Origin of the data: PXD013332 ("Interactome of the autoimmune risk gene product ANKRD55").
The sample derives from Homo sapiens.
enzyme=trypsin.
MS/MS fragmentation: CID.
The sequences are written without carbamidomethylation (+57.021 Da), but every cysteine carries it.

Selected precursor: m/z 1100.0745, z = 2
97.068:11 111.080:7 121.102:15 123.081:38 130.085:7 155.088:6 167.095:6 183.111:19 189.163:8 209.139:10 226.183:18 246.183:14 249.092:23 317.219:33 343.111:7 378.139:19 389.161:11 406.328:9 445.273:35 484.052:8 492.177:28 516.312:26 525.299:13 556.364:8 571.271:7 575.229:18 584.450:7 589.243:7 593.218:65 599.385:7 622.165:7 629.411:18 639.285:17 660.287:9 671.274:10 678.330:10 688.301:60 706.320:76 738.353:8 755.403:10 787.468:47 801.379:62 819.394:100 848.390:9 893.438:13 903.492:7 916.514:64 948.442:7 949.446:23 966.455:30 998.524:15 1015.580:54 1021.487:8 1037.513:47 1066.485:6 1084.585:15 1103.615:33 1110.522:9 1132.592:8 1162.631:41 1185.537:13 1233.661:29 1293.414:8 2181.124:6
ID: M(ox)TENTLLFAFVEGTLAQAVK (99%)
Modified residues: oxidation on M1; Formula: C99H159N23O31S; Precursor mass error: +2.3 ppm; Share of listed intensity explained: 65%; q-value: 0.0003; Species: Homo sapiens; Measured neutral mass: 2198.134 Da; Order not shown by the fragments: M1-T2, G13-L15, V19-K20
Peak labels:
246.183	y(2)
317.219	y(3)
445.273	y(4)
516.312	y(5)
787.468	y(8)
916.514	y(9)
1015.580	y(10)
1162.631	y(11)
1233.661	y(12)
249.092	b(2)
378.139	b(3)
492.177	b(4)
593.218	b(5)
706.320	b(6)
819.394	b(7)
966.455	b(8)
1037.513	b(9)
130.085	y(1)-NH3
688.301	b(6)-H2O
801.379	b(7)-H2O
948.442	b(8)-H2O
949.446	b(8)-NH3